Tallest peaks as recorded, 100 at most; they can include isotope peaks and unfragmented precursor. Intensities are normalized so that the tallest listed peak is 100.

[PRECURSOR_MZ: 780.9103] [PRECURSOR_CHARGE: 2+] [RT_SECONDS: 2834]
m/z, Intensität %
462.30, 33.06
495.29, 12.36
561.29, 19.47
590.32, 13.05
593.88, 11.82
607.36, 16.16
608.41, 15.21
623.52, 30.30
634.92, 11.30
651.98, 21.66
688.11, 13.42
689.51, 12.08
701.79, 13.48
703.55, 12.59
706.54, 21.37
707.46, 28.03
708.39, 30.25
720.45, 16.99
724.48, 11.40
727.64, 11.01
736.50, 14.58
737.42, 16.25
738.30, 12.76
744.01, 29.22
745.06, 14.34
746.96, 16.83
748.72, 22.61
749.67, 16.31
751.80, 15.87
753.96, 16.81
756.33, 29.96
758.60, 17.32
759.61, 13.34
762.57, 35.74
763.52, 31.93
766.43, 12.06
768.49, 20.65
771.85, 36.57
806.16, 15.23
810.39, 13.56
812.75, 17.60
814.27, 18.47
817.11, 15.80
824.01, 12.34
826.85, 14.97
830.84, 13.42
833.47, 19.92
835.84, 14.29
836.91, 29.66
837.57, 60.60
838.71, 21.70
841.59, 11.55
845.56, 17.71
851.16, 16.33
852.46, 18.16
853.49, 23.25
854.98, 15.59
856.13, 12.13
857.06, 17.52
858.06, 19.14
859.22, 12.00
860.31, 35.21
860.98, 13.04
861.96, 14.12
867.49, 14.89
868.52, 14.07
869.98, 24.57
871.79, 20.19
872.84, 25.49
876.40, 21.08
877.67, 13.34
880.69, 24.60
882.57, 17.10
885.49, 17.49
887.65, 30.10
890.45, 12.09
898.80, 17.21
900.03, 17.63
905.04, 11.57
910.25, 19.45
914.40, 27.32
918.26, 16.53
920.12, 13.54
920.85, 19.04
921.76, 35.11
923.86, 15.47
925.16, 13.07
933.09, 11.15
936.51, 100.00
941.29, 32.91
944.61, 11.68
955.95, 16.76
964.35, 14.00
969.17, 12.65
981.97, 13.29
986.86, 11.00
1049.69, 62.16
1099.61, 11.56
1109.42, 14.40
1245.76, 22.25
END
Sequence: SGNGPVLVEFVTWR
Conf.: 0.99
Runners-up: none
Modified residues: none
Backbone bonds with an ion: 7 of 13
Organism: Mesomycoplasma hyopneumoniae
Precursor neutral mass: 1559.806 Da
Stretches of unproven order: S1-G4, P5-V6, T12-R14
Identified fragments: y3 (462.30); y4 (561.29); y5 (708.39); y6 (837.57); y7 (936.51); y8 (1049.69); y10 (1245.76); y10++ (623.52); b8 (724.48); b9 (853.49); b11 (1099.61); b6-NH3 (495.29); b7-H2O (607.36); b8-NH3 (707.46); p-H2O++ (771.85); y6 13C (838.71)

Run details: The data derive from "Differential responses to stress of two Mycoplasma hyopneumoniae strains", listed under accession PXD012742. Organisms in this study: Mesomycoplasma hyopneumoniae J and Mesomycoplasma hyopneumoniae 7448. Sample conditions: strain: 7448; treatment: control (no stress). The peptides come from proteins digested with trypsin. Note that the data were acquired on LTQ Orbitrap Elite with CID fragmentation. The fragment scans are low resolution (about ±0.5 m/z).